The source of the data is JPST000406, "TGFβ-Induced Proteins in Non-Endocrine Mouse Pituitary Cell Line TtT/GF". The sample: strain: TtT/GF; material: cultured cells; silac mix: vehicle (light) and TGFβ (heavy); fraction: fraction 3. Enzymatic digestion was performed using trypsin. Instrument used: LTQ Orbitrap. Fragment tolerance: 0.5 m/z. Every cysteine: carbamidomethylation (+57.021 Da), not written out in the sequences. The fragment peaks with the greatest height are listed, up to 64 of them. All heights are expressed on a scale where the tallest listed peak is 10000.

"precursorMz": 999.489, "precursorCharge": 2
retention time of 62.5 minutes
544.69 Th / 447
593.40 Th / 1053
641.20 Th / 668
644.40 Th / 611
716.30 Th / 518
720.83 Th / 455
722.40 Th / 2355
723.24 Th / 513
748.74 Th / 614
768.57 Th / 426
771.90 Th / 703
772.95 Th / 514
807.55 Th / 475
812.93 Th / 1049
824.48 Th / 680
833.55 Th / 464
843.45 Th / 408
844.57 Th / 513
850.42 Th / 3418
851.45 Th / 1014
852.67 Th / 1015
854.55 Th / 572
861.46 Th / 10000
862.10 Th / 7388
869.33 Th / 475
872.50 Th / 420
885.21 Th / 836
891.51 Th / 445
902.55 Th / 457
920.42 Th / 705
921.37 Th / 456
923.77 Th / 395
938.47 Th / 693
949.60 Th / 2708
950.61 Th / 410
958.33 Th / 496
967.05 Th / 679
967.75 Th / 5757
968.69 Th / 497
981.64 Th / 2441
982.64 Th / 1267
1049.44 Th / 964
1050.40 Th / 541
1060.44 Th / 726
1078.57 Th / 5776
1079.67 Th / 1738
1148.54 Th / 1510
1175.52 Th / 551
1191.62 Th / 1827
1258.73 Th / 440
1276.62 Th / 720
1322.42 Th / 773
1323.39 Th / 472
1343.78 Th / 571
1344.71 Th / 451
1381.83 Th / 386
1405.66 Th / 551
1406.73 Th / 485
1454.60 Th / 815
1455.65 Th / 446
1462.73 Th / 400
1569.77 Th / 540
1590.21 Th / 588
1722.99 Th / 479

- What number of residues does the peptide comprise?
  A total of 17 residues.

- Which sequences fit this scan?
  FEPSSQMIEVQEGQNLR(+6.02)
Certainty: 0.99

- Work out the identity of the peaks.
  m/z 593.40: y5
m/z 722.40: y6
m/z 723.24: y6 iso1
m/z 812.93: y14++
m/z 850.42: y7
m/z 851.45: y7 iso1
m/z 852.67: y15-H2O++
m/z 861.46: y15++
m/z 902.55: b8-H2O
m/z 920.42: b8
m/z 921.37: b8 iso1
m/z 949.60: y8
m/z 950.61: y8 iso1
m/z 1049.44: b9
m/z 1050.40: b9 iso1
m/z 1078.57: y9
m/z 1079.67: y9 iso1
m/z 1148.54: b10
m/z 1191.62: y10
m/z 1258.73: b11-H2O
m/z 1276.62: b11
m/z 1405.66: b12
m/z 1406.73: b12 iso1
m/z 1462.73: b13